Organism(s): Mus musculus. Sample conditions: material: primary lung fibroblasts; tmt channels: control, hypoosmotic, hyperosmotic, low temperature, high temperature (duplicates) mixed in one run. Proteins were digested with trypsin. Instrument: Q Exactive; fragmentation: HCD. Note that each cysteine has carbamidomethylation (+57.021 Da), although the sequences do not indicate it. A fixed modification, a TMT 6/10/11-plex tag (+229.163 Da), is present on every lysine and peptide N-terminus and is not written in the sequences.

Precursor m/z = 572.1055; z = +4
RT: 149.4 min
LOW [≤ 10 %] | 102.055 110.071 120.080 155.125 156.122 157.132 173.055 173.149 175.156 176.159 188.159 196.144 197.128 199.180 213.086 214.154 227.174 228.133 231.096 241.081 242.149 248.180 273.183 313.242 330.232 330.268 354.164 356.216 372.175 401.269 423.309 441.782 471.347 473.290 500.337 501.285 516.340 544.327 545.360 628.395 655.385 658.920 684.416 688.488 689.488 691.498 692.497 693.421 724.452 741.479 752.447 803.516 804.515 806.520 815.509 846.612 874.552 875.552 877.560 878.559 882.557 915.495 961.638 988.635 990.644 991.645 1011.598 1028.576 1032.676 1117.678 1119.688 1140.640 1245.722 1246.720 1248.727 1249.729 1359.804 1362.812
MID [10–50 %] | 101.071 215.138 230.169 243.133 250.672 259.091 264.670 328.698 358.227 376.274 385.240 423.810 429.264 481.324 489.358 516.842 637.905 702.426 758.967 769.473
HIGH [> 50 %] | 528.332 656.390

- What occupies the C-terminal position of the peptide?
  It is lysine (K).

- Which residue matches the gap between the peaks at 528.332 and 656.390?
  The residue mass of glutamine (Q) is 128.059, which matches the gap of 128.058.

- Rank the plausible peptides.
  QAVQILEELADKLK (99%)

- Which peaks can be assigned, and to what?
  376.274 y_1 +K, 489.358 y_2 +L, 846.612 y_3 +K, 423.810 y_3 2+, 961.638 y_4 +D, 481.324 y_4 2+, 1032.676 y_5 +A, 516.842 y_5 2+, 637.905 y_7 2+ +EL, 702.426 y_8 2+ +E, 758.967 y_9 2+ +L, 815.509 y_10 2+ +I, 358.227 b_1 +Q, 429.264 b_2 +A, 528.332 b_3 +V, 656.390 b_4 +Q, 769.473 b_5 +I, 882.557 b_6 +L, 1011.598 b_7 +E, 1140.640 b_8 +E, 471.347 y_2-H2O, 693.421 y_8-H2O 2+, 752.447 b_5-NH3, 330.232 a_1, 401.269 a_2, 500.337 a_3, 628.395 a_4, 741.479 a_5, 199.180 internal-IL-CO, 214.154 internal-QI-CO, 215.138 internal-LE-CO, 227.174 internal-IL, 228.133 internal-VQ, 231.096 internal-EE-CO, 241.081 internal-EE-H2O, 242.149 internal-QI, 243.133 internal-LE, 259.091 internal-EE, 354.164 internal-LEE-H2O, 356.216 internal-ILE, 372.175 internal-LEE, 473.290 internal-DK, 544.327 internal-ADK, 101.071 imm Q, 102.055 imm E, 230.169 tag ion

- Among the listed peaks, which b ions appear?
  b1, b2, b3, b4, b5, b6, b7 and b8.

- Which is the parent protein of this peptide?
  Endophilin-A2 (Sh3gl1, Q62419), residues 228 to 241.

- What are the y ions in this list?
  y1, y2, y3, y4, y5, y7, y8, y9 and y10.

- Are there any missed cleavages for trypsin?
  Missed cleavages: 1; C-terminal to K12.